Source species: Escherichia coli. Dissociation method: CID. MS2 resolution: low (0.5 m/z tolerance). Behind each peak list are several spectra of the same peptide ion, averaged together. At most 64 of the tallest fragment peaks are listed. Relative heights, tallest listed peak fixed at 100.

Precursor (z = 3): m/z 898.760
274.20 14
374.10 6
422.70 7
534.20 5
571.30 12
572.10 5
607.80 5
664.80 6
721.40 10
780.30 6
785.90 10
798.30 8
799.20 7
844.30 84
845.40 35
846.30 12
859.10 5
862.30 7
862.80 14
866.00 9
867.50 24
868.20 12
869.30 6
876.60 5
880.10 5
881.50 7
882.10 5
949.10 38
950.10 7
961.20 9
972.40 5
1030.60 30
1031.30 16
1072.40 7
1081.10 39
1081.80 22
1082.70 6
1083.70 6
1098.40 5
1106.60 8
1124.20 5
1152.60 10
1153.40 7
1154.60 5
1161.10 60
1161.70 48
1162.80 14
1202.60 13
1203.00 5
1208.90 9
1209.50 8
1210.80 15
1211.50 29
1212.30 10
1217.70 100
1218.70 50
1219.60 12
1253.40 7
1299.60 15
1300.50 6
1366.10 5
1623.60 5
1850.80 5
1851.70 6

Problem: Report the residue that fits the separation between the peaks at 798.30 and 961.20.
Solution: Observed 162.90, residue mass 163.06, matched to tyrosine (Y).

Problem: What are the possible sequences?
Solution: PYLC(+57.02)TYYYEINNQKPPFNDVR 0.99

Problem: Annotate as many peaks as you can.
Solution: y2 = 274.20 | y7 = 844.30 | y7 2+ = 422.70 | y8 = 972.40 | y10 2+ = 607.80 | y11 2+ = 664.80 | y13 2+ = 785.90 | y14 2+ = 867.50 | y15 2+ = 949.10 | y16 2+ = 1030.60 | y17 2+ = 1081.10 | y18 2+ = 1161.10 | y19 2+ = 1217.70 | y20 2+ = 1299.60 | b4 = 534.20 | b6 = 798.30 | b7 = 961.20 | b9 = 1253.40 | b14 = 1850.80 | b19 2+ = 1211.50 | b6-H2O = 780.30 | b8-H2O = 1106.60 | y12 2+ or y17 3+ = 721.40 | y19-H2O 2+ or y19-NH3 2+ = 1208.90 | y7 iso1 = 845.40 | b14 iso1 = 1851.70

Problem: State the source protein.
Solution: Periplasmic oligopeptide-binding protein OppA (oppA, P23843), residues 294 to 314.

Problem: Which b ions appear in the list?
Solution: b4, b6, b7, b9, b14 and b19.

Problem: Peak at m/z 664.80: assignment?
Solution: m/z 664.80 represents y11 2+, namely the last 11 residues (NNQKPPFNDVR), charge 2+.